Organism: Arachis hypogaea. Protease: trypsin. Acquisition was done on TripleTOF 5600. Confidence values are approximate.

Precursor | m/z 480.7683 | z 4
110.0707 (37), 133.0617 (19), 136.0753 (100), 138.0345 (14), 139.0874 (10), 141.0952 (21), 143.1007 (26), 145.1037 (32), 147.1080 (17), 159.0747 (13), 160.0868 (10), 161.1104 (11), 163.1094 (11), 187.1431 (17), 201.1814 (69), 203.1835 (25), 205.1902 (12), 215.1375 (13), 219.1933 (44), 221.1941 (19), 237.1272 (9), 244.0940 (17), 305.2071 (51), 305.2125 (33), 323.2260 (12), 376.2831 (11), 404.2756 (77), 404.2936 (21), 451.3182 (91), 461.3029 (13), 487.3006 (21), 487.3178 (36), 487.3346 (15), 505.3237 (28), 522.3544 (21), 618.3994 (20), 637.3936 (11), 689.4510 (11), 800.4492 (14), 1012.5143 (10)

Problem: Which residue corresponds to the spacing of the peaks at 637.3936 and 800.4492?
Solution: Gap 163.0556: tyrosine (Y), residue mass 163.0633.

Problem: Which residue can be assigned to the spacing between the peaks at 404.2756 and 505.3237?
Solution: It works out to 101.0481, which fits threonine (T) (residue mass 101.0477).

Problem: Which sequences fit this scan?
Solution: (itraq8)-VTLADQSTYDAK(itraq8)
Estimated probability: 99%
Lower-ranked matches: none

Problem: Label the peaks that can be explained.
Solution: 136.0753 -> Imm-Y, 451.3182 -> y1, 404.2756 -> b1, 487.3178 -> b2-H2O, 305.2125 -> tag ion, 505.3237 -> b2, 522.3544 -> y2, 800.4492 -> y4, 689.4510 -> b4, 637.3936 -> y3, 376.2831 -> a1

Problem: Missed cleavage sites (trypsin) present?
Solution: None were missed.

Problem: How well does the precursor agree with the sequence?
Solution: The theoretical m/z is 480.7688, which gives an error of -1.1 ppm.

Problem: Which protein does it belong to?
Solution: PDZ domain-containing protein (Ahy_A05g022569, A0A445D108), residues 187 to 198 (shared; other genes: 1).